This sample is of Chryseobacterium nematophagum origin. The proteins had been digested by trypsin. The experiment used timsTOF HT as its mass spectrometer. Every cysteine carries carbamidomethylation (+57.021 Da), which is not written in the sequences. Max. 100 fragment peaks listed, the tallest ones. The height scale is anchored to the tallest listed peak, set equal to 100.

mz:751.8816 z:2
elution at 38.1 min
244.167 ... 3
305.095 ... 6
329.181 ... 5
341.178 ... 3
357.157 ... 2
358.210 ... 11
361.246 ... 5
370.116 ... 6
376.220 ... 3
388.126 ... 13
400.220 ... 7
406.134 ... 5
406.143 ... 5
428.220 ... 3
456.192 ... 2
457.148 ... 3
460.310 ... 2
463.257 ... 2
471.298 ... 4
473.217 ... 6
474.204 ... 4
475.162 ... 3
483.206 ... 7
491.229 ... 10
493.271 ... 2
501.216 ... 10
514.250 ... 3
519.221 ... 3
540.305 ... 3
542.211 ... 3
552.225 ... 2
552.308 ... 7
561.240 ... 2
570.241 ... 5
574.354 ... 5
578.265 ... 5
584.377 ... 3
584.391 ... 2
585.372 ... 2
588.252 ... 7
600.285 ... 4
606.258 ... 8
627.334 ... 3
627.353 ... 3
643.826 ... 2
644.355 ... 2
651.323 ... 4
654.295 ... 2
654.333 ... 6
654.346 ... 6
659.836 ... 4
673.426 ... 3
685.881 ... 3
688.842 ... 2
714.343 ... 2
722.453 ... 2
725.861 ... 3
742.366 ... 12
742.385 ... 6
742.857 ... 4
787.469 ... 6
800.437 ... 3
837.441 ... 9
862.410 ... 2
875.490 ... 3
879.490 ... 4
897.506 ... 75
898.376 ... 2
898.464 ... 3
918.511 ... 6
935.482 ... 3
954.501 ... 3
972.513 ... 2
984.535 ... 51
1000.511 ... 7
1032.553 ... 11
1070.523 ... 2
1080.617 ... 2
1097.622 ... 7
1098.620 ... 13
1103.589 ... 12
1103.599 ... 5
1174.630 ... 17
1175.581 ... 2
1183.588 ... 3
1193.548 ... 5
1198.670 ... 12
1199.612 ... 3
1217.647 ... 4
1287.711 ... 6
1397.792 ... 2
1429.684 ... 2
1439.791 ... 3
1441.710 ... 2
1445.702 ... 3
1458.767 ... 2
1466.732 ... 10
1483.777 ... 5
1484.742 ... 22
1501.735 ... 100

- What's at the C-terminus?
  Lysine, symbol K.

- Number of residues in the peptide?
  Length: 14 residues.

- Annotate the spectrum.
  y8 = 897.506, y9 = 984.535, b4-18 = 388.126, y11 = 1198.670, y3 = 358.210, a5 = 491.229, b5-18 = 501.216, b6 = 606.258, y10 = 1097.622, b6-18 = 588.252, internal PSELIN = 654.346, b3 = 305.095, a6 = 578.265, b4 = 406.143, y8-18 = 879.490, y4 = 471.298, b5 = 519.221, y5 = 584.377, y2 = 244.167, y10-18^2+ = 540.305, y3-17 = 341.178, y7 = 800.437

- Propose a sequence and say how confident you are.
  CGSTLSPSELINPK, probability 99%
Probable co-eluting peptide: SQIAANMNVNVTLK, charge 2, m/z 751.90; its peaks: b3 = 329.181, y3 = 361.246, b4 = 400.220, y5 = 574.354, y6 = 673.426, y7 = 787.469, y8 = 918.511, y9 = 1032.553, y10 = 1103.589, y11 = 1174.630, y12 = 1287.711